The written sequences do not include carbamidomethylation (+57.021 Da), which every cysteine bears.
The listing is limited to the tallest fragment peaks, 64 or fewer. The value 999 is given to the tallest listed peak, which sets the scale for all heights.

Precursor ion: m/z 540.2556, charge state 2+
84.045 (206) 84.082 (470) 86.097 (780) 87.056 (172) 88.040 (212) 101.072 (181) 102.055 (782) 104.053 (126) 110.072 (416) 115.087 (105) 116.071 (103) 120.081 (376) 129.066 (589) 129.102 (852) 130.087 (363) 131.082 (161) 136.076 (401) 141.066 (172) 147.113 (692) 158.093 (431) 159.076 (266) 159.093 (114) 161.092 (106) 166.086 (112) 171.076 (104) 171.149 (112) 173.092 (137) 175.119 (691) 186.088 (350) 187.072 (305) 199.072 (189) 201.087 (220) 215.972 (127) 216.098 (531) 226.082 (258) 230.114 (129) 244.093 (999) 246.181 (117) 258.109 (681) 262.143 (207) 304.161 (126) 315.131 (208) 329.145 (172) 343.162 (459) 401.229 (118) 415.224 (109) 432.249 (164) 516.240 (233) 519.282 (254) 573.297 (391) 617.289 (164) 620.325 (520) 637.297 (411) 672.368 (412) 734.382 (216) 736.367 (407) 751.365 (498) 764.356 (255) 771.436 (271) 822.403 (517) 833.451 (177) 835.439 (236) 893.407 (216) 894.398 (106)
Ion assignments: {"y(1) +K": 147.11, "y(2) +D": 262.14, "y(4) +GL": 432.25, "y(5) +S": 519.28, "y(6) +T": 620.33, "y(7) +M": 751.37, "y(8) +A": 822.40, "b(2) +AG": 129.07, "b(3) +E": 258.11, "b(4) +A": 329.15, "y(1)-H2O": 129.10, "y(1)-NH3": 130.09, "y(4)-NH3": 415.22, "a(2)": 101.07, "a(3)": 230.11, "imm E-H2O": 84.05, "imm K-NH3": 84.08, "imm L/I": 86.10, "imm D": 88.04, "imm E": 102.06, "imm M": 104.05}
Plausible peptides:
  AGEAMTSGLDK, probability 0.99
Molecular formula: C43H74N12O18S
Calculated monoisotopic mass: 1078.4965 Da
Error: +0.2 ppm
Matched intensity: 43%
Bonds covered: 8 of 10
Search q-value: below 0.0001
Protein's organism: Ectocarpus siliculosus
Residues whose order the peaks leave open: A1-G2, G8-L9

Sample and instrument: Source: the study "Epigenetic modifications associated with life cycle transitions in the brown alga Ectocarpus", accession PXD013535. The specimen is from Ectocarpus siliculosus. For digestion, trypsin was used. The instrument in this experiment was Q Exactive HF-X; ions were fragmented by HCD.